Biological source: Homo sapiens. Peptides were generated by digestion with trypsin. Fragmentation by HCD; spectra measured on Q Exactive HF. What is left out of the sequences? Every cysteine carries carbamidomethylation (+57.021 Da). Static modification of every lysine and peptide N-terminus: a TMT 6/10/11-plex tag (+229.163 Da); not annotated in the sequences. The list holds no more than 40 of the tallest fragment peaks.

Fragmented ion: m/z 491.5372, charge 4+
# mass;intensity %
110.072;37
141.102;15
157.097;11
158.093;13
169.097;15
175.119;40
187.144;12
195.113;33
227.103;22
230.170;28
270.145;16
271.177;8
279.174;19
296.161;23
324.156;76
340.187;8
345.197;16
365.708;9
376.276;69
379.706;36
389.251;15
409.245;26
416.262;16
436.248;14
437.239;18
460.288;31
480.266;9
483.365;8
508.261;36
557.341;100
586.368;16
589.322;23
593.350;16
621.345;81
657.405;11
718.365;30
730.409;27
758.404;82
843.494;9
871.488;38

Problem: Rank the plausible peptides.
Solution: DYLHLPPEIVPATLR
Probability: 99%
Close rivals: -

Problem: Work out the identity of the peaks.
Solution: 110.072 is imm(H), 141.102 is PA-CO internal, 158.093 is y1-NH3, 169.097 is PA internal, 175.119 is y1, 195.113 is PP internal, 227.103 is PE internal, 230.170 is tag ion, 270.145 is PAT internal, 271.177 is y2-NH3, 279.174 is y5 2+, 324.156 is PPE internal, 340.187 is PEI internal, 345.197 is b1, 379.706 is b4 2+, 389.251 is y3, 436.248 is b5 2+, 437.239 is LPPE internal, 460.288 is y4, 480.266 is a2, 508.261 is b2, 557.341 is y5, 593.350 is a3, 621.345 is b3, 730.409 is a4, 758.404 is b4, 843.494 is a5, 871.488 is b5